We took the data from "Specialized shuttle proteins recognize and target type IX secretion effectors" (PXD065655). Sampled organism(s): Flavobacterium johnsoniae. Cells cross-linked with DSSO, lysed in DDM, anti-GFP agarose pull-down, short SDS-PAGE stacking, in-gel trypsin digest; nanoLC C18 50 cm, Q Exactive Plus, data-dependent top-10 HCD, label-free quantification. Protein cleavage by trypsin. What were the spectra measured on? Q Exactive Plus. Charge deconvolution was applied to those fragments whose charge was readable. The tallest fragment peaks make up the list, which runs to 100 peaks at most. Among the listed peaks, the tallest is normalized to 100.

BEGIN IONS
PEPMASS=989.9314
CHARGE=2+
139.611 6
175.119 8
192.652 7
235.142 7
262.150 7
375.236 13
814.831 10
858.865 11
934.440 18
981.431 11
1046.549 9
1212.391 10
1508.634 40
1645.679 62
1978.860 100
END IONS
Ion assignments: {"175.12": "y1", "235.14": "a2", "375.24": "y3", "814.83": "y14-17^2", "858.87": "y15^2", "934.44": "y8", "1508.63": "y13", "1645.68": "y14", "1978.86": "p"}
Best hit: YVAHDETNDC[Carbamidomethyl]NIGDTVR (prob. 0.90)
Mods: carbamidomethylation on C10; Calculated monoisotopic mass: 1977.8487 Da; Protein match: Small ribosomal subunit protein uS17 (rpsQ, A0A1M5L8M4); Protein positions: 47-63; Measured neutral mass: 1977.848 Da; Order taken from the database: Y1-V2, D5-D9, C10-D14, T15-V16